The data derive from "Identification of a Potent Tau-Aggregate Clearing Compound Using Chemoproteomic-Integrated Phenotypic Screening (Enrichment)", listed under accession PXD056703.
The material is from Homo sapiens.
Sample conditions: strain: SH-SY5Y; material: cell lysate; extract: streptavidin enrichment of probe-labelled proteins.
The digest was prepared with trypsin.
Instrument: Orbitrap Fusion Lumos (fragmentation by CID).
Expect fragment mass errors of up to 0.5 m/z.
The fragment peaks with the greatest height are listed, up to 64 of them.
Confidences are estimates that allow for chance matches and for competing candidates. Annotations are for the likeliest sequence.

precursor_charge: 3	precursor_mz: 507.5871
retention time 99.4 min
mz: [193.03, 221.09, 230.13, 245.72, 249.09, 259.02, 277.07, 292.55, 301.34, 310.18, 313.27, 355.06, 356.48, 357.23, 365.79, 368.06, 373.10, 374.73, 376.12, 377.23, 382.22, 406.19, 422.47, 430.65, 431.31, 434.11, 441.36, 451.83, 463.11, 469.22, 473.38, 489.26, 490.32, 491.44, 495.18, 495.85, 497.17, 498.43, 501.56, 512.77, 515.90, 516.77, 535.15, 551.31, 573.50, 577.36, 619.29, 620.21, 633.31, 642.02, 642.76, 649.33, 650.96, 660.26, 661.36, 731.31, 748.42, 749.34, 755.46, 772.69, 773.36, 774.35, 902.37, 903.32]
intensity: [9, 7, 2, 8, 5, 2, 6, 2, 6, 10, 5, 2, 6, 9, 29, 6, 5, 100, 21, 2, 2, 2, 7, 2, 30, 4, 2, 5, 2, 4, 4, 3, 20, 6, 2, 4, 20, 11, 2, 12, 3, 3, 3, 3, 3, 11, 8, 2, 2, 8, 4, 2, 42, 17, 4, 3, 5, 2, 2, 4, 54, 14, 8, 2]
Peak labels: 376.12 (y1 +K(+229.16)) | 490.32 (y2 +N) | 619.29 (y3 +E) | 310.18 (y3^2) | 748.42 (y4 +E) | 374.73 (y4^2) | 431.31 (y5^2 +I) | 512.77 (y6^2 +Y) | 577.36 (y7^2 +E) | 650.96 (y8^2 +F) | 221.09 (b2 +GY) | 368.06 (b3 +F) | 497.17 (b4 +E) | 660.26 (b5 +Y) | 773.36 (b6 +I) | 902.37 (b7 +E) | 731.31 (y4-NH3) | 193.03 (a2) | 377.23 (y1 iso1) | 491.44 (y2 iso1) | 620.21 (y3 iso1) | 661.36 (b5 iso1) | 749.34 (y4 iso1) | 774.35 (b6 iso1) | 903.32 (b7 iso1)
ID: GYFEYIEENK(+229.16), high, 99%
Modifications: a TMT 6/10/11-plex tag on K10; Formula: C68[13C]4H102N13[15N]O22; Monoisotopic mass: 1519.7398 Da; Matched intensity: 70%; Taxon: Homo sapiens; Precursor neutral mass: 1519.739 Da